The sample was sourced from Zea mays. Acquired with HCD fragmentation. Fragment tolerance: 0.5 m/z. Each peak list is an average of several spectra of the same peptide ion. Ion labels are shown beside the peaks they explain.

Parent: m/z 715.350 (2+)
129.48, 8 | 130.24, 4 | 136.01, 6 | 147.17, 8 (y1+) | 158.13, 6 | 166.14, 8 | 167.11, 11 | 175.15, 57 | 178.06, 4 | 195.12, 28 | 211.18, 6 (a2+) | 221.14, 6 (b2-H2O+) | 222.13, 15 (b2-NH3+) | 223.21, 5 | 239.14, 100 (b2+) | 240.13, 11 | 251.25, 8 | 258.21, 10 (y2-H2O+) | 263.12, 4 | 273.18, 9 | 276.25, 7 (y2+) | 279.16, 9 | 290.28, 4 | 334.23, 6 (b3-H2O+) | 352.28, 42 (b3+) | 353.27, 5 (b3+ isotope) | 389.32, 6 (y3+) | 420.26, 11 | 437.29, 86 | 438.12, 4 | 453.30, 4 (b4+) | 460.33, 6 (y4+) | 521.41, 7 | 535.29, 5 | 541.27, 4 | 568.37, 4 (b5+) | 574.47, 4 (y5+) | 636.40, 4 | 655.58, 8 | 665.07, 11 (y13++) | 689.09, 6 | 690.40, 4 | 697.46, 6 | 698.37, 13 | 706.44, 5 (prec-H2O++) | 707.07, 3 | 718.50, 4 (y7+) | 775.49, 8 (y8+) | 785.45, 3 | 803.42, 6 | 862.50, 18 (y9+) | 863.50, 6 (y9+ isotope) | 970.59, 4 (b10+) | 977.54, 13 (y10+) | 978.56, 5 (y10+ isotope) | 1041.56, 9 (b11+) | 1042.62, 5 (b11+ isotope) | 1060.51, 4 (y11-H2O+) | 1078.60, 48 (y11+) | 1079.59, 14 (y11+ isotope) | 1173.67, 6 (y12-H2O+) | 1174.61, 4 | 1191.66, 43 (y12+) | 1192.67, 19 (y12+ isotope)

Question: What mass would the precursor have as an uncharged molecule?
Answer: 1428.685 Da, where the mass equals 2 times (m/z − 1.00728).

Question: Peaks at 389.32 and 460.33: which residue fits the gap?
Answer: A gap of 71.01 fits alanine (A), residue mass 71.04.

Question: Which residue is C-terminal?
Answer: The residue is lysine (K).

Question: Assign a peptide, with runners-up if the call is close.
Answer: THLTDSGGSNALEK (near certain)

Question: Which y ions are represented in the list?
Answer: y1, y2, y3, y4, y5, y7, y8, y9, y10, y11, y12 and y13.

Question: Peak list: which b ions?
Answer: b2, b3, b4, b5, b10 and b11.

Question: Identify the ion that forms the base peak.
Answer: The peak at m/z 239.14 is the ion b2+, which here means the first 2 residues (TH), charge 1+.

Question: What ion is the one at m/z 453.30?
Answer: Ion: b4+. m/z: 453.30. Corresponds to the first 4 residues (THLT), charge 1+.